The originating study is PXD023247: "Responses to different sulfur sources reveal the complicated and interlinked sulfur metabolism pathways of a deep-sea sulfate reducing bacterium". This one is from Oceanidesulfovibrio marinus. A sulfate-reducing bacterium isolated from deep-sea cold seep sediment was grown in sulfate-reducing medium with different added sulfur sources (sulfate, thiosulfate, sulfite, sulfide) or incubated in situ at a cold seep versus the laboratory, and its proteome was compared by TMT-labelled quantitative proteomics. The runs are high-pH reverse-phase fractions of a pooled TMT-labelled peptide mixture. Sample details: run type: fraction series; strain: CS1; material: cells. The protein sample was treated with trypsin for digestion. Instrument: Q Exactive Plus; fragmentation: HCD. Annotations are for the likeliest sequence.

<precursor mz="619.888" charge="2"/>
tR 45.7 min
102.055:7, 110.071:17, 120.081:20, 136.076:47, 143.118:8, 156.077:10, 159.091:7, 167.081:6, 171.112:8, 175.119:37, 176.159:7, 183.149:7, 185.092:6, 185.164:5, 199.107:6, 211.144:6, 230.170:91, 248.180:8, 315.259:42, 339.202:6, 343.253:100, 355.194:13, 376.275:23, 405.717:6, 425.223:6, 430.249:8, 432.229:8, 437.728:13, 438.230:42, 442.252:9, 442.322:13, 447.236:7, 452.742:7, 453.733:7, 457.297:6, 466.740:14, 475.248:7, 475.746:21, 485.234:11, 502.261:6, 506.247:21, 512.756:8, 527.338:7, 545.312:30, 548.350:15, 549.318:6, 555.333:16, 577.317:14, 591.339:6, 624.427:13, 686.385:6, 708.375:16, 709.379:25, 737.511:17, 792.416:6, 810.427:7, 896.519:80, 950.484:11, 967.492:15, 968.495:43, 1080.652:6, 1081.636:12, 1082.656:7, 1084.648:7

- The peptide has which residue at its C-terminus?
  It is arginine (R).

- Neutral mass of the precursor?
  Result 1237.761 Da; calc: (m/z − 1.00728) × 2.

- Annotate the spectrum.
  y(1) 175.119, y(4) 502.261, y(6) 686.385, y(8) 896.519, b(1) 343.253, b(4) 624.427, b(5) 737.511, y(4)-17 485.234, a(1) 315.259, imm E 102.055, tag ion 230.170

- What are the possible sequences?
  {"[TMT6plex]-LPLALPTER": "almost certain"}

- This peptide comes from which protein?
  Uncharacterized protein (DQK91_20490, A0A6P1ZC97), residues 359 to 367; the same sequence is also encoded elsewhere (other genes: 1).